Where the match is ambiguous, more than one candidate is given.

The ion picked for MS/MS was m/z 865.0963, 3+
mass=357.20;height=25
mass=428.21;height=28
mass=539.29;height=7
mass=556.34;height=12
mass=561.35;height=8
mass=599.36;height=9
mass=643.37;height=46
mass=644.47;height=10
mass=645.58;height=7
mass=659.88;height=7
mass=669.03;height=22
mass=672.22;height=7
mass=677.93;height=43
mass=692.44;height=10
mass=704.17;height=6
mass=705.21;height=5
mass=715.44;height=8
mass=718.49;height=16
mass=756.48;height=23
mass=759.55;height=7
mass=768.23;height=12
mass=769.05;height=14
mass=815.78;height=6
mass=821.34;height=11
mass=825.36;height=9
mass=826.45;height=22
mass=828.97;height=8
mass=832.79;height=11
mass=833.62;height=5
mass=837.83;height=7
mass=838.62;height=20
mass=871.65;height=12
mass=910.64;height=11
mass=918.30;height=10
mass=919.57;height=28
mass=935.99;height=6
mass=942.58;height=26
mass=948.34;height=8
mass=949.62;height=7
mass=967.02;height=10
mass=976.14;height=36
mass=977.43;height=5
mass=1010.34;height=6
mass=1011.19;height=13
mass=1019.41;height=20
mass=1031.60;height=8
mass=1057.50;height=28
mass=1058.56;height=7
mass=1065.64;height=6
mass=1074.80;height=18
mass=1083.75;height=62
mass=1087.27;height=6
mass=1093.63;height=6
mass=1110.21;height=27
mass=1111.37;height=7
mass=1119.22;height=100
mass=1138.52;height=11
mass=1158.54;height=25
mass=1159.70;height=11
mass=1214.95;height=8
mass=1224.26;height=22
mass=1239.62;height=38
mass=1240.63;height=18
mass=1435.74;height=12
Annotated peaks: 357.20 -> y3 | 428.21 -> y4 | 556.34 -> y5 | 643.37 -> y6 | 756.48 -> y7 | 871.65 -> y8 | 942.58 -> y9 | 1057.50 -> y10 | 1158.54 -> y11 | 677.93 -> y13^2 | 561.35 -> b5 | 692.44 -> b6 | 821.34 -> b7 | 1138.52 -> b10 | 1239.62 -> b11 | 1435.74 -> b13 | 718.49 -> b13^2 | 769.05 -> b14^2 | 826.45 -> b15^2 | 919.57 -> b17^2 | 976.14 -> b18^2 | 1019.41 -> b19^2 | 1083.75 -> b20^2 | 1119.22 -> b21^2 | 539.29 -> y5-NH3 | 659.88 -> b12-H2O^2 | 910.64 -> b17-H2O^2 | 967.02 -> b18-H2O^2 | 1110.21 -> b21-H2O^2 | 669.03 -> b12^2 or y13-H2O^2 | 1224.26 -> b23^2 or y23-H2O^2 | 644.47 -> y6+i | 1058.56 -> y10+i | 1159.70 -> y11+i | 1240.63 -> b11+i
Ranked matches:
1. KGIYVMESDDTPVTDADLSQAPIK | near certain
Mods: none
Elemental formula: C112H181N27O41S
Precursor error: +1.6 ppm
Explained intensity: 77%
Backbone bonds with an ion: 14 of 23
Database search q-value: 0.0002
Measured neutral mass: 2592.267 Da
Order not shown by the fragments: K1-V5, S8-D10, P12-V13, P22-K24

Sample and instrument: The study's record names Mus musculus and Rattus norvegicus. The sample was digested using trypsin. The fragments were produced by CID. Fragment tolerance: 0.5 m/z.